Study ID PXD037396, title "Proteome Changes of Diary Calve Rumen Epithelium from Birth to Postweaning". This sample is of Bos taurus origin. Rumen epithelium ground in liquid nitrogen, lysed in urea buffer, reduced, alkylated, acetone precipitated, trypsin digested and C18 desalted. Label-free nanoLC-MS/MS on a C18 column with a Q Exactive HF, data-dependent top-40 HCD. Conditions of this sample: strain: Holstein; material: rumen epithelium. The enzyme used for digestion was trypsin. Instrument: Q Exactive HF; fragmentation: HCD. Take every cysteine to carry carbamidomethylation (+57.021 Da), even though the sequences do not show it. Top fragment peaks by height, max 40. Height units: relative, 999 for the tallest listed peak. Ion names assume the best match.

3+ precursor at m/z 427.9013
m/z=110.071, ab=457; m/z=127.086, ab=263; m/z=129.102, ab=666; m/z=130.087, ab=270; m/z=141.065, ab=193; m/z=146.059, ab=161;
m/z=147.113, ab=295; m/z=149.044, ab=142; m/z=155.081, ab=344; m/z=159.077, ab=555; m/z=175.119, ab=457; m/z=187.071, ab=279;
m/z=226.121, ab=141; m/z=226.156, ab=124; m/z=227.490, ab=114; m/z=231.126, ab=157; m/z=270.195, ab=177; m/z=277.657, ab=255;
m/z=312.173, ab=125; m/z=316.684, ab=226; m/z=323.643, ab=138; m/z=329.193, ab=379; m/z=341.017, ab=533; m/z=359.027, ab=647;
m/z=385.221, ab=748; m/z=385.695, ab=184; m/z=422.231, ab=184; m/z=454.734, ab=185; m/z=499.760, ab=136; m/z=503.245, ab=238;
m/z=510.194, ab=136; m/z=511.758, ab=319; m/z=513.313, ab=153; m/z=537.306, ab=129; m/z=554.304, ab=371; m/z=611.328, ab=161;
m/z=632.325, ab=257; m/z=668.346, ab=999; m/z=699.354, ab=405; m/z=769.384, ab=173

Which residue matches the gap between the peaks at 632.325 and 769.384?
Gap 137.059: histidine (H), residue mass 137.059.

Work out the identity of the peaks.
imm(H) = 110.071 | b2-NH3++ = 127.086 | y1-H2O = 129.102 | y1-NH3 = 130.087 | y1 = 147.113 | b2 = 270.195 | b5-H2O++ = 316.684 | b3 = 385.221 | p-NH3+++ = 422.231 | b7++ = 454.734 | b8-NH3++ = 503.245 | int. HEEN = 510.194 | b8++ = 511.758 | b4 = 513.313 | y5 = 632.325 | y6 = 769.384

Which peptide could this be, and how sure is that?
RLN[Deamidated]KHEENLK
Reliability: 99%
Next best: none close